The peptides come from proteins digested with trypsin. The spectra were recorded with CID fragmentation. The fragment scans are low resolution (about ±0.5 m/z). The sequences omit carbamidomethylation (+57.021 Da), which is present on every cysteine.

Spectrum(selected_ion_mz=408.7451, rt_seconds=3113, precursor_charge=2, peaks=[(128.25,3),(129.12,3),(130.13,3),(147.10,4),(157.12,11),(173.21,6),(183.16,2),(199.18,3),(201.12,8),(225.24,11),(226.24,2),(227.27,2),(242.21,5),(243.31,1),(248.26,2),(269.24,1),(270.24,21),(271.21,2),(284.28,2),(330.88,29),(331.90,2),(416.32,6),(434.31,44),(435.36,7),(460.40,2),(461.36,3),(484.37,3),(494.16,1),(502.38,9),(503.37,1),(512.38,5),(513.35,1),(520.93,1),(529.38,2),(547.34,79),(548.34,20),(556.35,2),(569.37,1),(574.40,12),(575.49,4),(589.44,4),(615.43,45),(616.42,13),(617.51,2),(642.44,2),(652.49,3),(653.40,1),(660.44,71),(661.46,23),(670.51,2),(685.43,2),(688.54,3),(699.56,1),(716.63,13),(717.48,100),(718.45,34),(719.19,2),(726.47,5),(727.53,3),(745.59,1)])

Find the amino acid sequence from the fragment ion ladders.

The precursor m/z of 408.7451 at charge 2+ translates to a neutral mass of 815.476 Da.

y ions read from the C-terminal end; the starting point is water plus a proton (19.018):
y1 147.10: +128.08 = K/Q
y2 248.26: +101.16 = T
y? 434.31: +186.05 = a gap that fits W, or A + D, or E + G, or S + V (order open)
y? 547.34: +113.03 = L/I
y? 660.44: +113.10 = L/I
y? 717.48: +57.04 = G
From the final y ion to the whole peptide (MH+): 99.00 = V

b series | from N-terminus | start H+ (1.007):
b? 157.12: +156.11 = a gap that fits R, or G + V (order open)
b? 270.24: +113.12 = L/I
b? 512.38: +242.14 = a gap that fits E + L/I, or K/Q + N (order open)
b? 670.51: +158.13 = a gap that fits A + S, or G + T (order open)
The last b ion falls 127.96 short of MH+ minus water, which corresponds to K/Q

Across the two ladders, b 512.38 to the complement of y 434.31: 129.20 = E
Across the two ladders, b 512.38 to the complement of y 248.26: 56.85 = G

The peptide matched here is VGLIEGTK; its mass is calculated as 815.475 Da. The masses do not tell L from I or K from Q, so that choice is not read from the ladders.

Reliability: 0.99
Identified fragments: {"147.10": "y_1", "157.12": "b_2", "242.21": "a_3", "248.26": "y_2", "270.24": "b_3", "330.88": "y_6^2", "416.32": "y_4-H2O", "434.31": "y_4", "435.36": "y_4 13C", "484.37": "a_5", "512.38": "b_5", "513.35": "b_5 13C", "547.34": "y_5", "548.34": "y_5 13C", "652.49": "b_7-H2O", "653.40": "b_7-H2O 13C", "660.44": "y_6", "661.46": "y_6 13C", "670.51": "b_7", "717.48": "y_7", "718.45": "y_7 13C"}